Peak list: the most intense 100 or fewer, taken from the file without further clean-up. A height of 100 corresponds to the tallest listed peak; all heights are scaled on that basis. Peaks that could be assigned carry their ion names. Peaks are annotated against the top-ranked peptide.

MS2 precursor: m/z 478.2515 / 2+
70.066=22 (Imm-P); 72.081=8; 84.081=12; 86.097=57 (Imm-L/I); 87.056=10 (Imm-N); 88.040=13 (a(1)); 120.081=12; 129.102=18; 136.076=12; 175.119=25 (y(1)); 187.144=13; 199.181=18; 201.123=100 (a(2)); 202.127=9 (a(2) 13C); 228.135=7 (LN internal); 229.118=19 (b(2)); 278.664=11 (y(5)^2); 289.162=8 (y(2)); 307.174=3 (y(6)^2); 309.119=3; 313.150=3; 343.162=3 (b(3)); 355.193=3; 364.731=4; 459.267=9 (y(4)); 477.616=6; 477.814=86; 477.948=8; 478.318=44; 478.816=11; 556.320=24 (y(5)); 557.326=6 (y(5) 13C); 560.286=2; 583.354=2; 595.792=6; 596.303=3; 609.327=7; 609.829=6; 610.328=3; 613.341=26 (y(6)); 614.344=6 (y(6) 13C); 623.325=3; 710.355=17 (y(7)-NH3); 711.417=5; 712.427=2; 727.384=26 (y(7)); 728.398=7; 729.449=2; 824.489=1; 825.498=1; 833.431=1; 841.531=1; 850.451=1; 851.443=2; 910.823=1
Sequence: DLNGPGLNR, 0.99
Mods: none
Calculated mass: 954.4883 Da
Precursor mass error: +0.2 ppm
Share of listed intensity explained: 56%
Cleavages seen: 6 of 8
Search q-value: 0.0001
Protein: Regulation of nuclear pre-mRNA domain-containing protein 2 (Rprd2, Q6NXI6)
Residues: 1365-1373
Species: Mus musculus
Precursor neutral mass: 954.488 Da
Order taken from the database: D1-L2, G6-L7

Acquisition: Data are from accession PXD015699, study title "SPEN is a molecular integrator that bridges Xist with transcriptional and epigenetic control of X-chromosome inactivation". The sample was sourced from Mus musculus. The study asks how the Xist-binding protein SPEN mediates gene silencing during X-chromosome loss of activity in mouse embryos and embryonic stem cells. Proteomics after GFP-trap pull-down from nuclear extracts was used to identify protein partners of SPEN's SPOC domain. Sample conditions: material: nuclear extract; extract: GFP-trap immunoprecipitate. Enzymatic digestion was performed using trypsin. Peptides were fragmented with HCD and the spectra were recorded on Q Exactive HF-X.